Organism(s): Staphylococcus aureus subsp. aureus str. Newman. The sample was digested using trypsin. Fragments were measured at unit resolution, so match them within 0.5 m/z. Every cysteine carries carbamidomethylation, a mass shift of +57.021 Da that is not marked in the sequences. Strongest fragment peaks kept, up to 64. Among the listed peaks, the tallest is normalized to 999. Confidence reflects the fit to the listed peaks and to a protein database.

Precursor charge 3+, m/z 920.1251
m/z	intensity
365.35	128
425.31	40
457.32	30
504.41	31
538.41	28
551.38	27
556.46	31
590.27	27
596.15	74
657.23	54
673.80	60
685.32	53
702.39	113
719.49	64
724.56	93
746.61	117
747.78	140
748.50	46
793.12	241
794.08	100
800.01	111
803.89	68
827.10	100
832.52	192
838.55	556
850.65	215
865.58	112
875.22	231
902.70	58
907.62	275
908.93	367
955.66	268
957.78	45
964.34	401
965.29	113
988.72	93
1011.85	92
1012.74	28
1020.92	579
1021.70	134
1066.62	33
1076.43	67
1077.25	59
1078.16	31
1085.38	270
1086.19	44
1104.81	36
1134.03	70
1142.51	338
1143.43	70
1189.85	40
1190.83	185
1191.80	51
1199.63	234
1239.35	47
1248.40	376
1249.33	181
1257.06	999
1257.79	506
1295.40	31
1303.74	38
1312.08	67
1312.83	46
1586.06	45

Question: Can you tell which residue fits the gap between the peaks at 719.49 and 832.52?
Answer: Taking the difference yields 113.03, in agreement with leucine or isoleucine (L/I), residue mass 113.08.

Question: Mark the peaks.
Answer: 504.41 [y5], 746.61 [y8], 988.72 [y10], 1190.83 [y12], 596.15 [y12^2], 724.56 [y15^2], 793.12 [y16^2], 850.65 [y17^2], 964.34 [y19^2], 1020.92 [y20^2], 1085.38 [y21^2], 1142.51 [y22^2], 800.01 [y23^3], 1257.06 [y24^2], 838.55 [y24^3], 590.27 [b5], 719.49 [b6], 832.52 [b7], 1011.85 [y20-H2O^2], 702.39 [b6-NH3], 1191.80 [y12+i]

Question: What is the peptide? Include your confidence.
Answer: FVDNNEINIDHTGVSDELGGQGVGK[Label:13C(6)15N(2)]K[Label:13C(6)15N(2)] (prob. 98%)

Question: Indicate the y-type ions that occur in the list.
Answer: y5, y8, y10, y12, y15, y16, y17, y19, y20, y21, y22, y23 and y24.